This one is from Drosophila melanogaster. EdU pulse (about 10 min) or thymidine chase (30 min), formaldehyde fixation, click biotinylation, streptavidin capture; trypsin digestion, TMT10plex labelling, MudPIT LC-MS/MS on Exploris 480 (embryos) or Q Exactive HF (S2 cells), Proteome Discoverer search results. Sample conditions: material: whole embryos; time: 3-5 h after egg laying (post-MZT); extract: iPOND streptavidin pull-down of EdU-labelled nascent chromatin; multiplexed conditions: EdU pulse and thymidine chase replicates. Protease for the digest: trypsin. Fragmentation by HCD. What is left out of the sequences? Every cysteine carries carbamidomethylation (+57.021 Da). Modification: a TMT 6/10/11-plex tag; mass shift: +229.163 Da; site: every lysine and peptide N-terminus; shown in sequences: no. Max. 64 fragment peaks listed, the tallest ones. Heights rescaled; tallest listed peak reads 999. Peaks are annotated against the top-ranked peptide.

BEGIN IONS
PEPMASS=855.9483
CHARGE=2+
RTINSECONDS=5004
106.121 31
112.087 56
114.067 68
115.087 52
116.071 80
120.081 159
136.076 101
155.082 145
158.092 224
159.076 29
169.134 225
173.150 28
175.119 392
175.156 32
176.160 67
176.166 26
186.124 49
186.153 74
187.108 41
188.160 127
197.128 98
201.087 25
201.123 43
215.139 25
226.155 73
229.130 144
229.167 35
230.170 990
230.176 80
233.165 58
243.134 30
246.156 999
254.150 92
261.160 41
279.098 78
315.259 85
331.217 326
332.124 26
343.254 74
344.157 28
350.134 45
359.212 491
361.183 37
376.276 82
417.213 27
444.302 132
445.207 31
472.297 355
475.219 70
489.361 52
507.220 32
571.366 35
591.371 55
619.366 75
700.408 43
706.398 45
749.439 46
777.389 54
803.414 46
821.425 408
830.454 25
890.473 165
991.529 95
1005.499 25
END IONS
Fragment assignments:
175.119,y1
246.156,y2
361.183,y3
777.389,y7
890.473,y8
1005.499,y9
359.212,b1
472.297,b2
619.366,b3
706.398,b4
821.425,b5
991.529,b7
158.092,y1-NH3
229.130,y2-NH3
344.157,y3-NH3
507.220,y4-NH3
803.414,b5-H2O
331.217,a1
444.302,a2
591.371,a3
155.082,GP internal
169.134,PV-CO internal
197.128,PV internal
233.165,LF-CO internal
254.150,GPV internal
261.160,LF internal
279.098,YD internal
332.124,FSD-H2O internal
350.134,FSD internal
417.213,GPVY internal
475.219,PVYD internal
112.087,imm(R-NH3)
120.081,imm(F)
136.076,imm(Y)
230.170,cleaved tag
Assignment: ELFSDIGPVYDAR
Confidence: near certain
Modified residues: only the fixed ones; Chemical formula: C75[13C]4H120N17[15N]O24; Calculated mass: 1709.8827 Da; Share of listed intensity explained: 81%; Cleavages seen: 10 of 12; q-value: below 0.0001; Observed mass: 1709.882 Da